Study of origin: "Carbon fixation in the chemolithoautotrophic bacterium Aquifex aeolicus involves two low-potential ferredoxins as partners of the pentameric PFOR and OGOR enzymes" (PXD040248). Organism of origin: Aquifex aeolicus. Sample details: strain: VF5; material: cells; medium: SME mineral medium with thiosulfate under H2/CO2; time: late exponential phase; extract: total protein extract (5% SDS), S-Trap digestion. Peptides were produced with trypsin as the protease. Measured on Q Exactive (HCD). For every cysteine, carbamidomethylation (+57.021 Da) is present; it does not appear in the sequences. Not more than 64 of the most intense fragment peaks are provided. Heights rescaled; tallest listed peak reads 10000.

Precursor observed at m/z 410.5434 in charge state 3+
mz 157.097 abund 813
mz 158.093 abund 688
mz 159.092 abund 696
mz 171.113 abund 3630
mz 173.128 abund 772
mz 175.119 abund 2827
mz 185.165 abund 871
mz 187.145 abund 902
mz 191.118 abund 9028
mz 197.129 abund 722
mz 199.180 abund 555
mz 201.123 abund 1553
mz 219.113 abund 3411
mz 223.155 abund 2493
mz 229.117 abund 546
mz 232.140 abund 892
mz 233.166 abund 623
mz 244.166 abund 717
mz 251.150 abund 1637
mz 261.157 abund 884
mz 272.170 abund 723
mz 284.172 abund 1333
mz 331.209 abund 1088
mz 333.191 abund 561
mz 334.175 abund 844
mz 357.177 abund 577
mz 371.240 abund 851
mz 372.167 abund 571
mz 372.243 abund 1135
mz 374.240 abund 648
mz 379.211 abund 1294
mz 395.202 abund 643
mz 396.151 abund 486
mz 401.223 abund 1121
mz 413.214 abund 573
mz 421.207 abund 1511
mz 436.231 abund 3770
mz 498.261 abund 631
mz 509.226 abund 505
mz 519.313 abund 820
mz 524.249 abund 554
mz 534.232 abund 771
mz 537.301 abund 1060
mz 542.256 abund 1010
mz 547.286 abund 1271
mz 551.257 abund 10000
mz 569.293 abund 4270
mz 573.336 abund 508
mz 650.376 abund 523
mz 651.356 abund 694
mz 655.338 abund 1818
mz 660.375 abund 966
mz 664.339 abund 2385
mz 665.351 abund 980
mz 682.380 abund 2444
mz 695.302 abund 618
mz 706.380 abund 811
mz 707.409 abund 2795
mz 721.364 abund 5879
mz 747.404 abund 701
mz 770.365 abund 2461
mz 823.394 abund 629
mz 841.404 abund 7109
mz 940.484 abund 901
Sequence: AFAVADIEEHK
Match confidence: 99%
Chemical formula: C55H84N14O18 | Monoisotopic mass: 1228.6088 Da | Matched intensity: 30% | Bond coverage: 7 of 10 | Protein's organism: Aquifex aeolicus | Observed mass: 1228.608 Da | Order taken from the database: A1-F2, A3-V4, H10-K11
Peak annotations:
y2 284.172
y3 413.214
y4 542.256
y5 655.338
y6 770.365
y7 841.404
y7++ 421.207
b2 219.113
y3-H2O 395.202
y4-H2O 524.249
y7-H2O 823.394
a2 191.118
internal AVAD 357.177
internal EEH 396.151